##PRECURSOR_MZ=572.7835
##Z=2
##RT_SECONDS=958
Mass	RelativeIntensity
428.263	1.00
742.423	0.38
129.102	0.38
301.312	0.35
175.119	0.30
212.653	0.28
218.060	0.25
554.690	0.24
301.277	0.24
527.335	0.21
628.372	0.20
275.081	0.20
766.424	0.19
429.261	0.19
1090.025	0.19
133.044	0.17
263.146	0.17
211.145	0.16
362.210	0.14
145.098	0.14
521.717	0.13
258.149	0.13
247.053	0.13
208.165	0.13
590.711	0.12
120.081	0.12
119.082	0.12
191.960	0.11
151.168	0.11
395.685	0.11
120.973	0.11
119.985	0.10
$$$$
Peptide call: C(cam)GGQNTVPGVR (99%)
Mods: carbamidomethylation on C1
Calculated monoisotopic mass: 1143.5455 Da
Mass error: +6.1 ppm
Explained intensity: 37%
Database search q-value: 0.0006
From protein: Hyaluronan and proteoglycan link protein 1 (HAPLN1, P10915)
Position in protein: 226-236
Taxon: Homo sapiens
Precursor neutral mass: 1143.552 Da
Specificity: one end was not made by the enzyme
Order taken from the database: C1-G2, N5-T6, P8-V10
Fragment annotation: {"y4+": 428.263, "y7+": 742.423, "y1+": 175.119, "b2+": 218.060, "y5+": 527.335, "b3+": 275.081, "a1+": 133.044}

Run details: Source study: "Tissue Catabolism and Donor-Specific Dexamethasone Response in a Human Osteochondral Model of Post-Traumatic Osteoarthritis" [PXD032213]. This one is from Homo sapiens. Conditions of this sample: material: articular cartilage; clinical group: normal (Collins grade 0-1); treatment: no treatment; time: 21 days culture; medium: low-glucose phenol red-free DMEM. The peptides come from proteins digested with trypsin. How were the spectra acquired? On Q Exactive HF-X, using HCD.